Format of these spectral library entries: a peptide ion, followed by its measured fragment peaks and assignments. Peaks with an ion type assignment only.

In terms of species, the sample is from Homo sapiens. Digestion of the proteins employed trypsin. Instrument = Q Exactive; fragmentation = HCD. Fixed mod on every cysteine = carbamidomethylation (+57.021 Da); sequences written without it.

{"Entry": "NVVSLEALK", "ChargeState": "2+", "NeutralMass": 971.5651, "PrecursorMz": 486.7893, "mz_values": [72.081, 84.045, 84.081, 86.097, 87.056, 129.102, 130.086, 147.113, 157.133, 173.129, 185.128, 186.124, 201.123, 214.118, 260.197, 313.187, 314.169, 331.234, 401.202, 460.277, 477.785, 573.360, 660.391, 759.458, 808.452], "intensity_values": [42, 9, 12, 62, 4, 19, 10, 25, 5, 3, 3, 100, 4, 36, 5, 7, 6, 6, 5, 6, 51, 5, 33, 85, 3], "assignment": ["Imm-V", "Imm-E-H2O", "Imm-K-NH3", "Imm-L/I", "a1", "y1-H2O", "y1-NH3", "y1", "int. AL-CO", "int. SL-CO", "int. AL", "a2", "int. SL", "b2", "y2", "b3", "int. LEA", "y3", "int. SLEA", "y4", "parent-H2O++", "y5", "y6", "y7", "b8-H2O"]}
Match probability: 99%